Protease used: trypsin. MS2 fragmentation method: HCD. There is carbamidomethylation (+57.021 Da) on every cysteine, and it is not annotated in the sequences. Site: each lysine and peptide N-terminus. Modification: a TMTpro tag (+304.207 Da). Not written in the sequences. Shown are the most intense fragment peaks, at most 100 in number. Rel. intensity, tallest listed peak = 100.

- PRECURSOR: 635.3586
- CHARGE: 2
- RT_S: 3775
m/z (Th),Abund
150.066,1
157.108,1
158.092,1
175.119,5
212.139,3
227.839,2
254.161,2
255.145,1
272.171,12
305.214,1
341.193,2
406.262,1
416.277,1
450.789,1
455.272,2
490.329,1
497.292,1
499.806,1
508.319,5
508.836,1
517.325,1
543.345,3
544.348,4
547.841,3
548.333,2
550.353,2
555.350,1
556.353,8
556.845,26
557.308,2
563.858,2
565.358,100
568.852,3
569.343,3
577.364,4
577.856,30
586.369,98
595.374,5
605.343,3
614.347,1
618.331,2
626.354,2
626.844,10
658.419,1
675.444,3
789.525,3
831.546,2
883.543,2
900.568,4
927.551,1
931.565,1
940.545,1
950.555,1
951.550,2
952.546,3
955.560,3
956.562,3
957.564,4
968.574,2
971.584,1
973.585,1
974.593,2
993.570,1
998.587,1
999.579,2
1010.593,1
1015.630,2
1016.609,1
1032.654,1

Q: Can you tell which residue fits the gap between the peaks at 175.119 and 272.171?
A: The distance between the peaks is 97.052, which fits the residue mass of proline (P), 97.053.

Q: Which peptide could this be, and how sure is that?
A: TLRRS[Phospho]PR
Probability: 98%

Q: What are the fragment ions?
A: y1-18 (157.108), y1-17 (158.092), y1 (175.119), y2-18 (254.161), y2-17 (255.145), y2 (272.171), intact tag (305.214), y3-98 (341.193), b1 (406.262), b4^2 (416.277), b5-98^2 (450.789), y4-98 (497.292), precursor-98^2 (586.369), precursor-18^2 (626.354), precursor-17^2 (626.844), b3-17 (658.419), b3 (675.444), b4 (831.546), b5-98 (900.568)

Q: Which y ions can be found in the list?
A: y1 and y2.

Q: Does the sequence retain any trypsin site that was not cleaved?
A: The chain stayed uncut after R3 and R4, which makes 2.